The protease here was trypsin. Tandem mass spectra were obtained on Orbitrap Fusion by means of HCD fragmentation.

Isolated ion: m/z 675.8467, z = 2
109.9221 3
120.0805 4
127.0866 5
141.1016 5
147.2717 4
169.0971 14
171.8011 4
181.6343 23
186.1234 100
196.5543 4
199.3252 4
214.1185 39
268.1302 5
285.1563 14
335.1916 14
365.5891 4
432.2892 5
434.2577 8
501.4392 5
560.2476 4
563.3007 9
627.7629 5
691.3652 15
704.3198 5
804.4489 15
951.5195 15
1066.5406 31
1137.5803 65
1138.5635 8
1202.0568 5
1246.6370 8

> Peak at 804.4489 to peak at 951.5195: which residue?
For a gap of 147.0706, the match is phenylalanine (F), with residue mass 147.0684.

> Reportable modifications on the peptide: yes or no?
Nope.

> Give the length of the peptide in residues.
The peptide is 12 residues long.

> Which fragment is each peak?
335.1916: y3+
434.2577: y4+
563.3007: y5+
691.3652: y6+
804.4489: y7+
951.5195: y8+
1066.5406: y9+
1137.5803: y10+
214.1185: b2+
285.1563: b3+
268.1302: b3-NH3+
186.1234: a2+
120.0805: imm F

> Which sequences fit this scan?
NVADFLQEVTSK [99%]

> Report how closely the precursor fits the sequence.
Compared with the calculated m/z (675.8486), the error amounts to -2.8 ppm.

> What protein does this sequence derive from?
ABC transporter G family member 32 (ABCG32, O81016), residues 411 to 422 (shared; other genes: 1).

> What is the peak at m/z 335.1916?
The ion y3+ accounts for m/z 335.1916: the last 3 residues (TSK), charge 1+.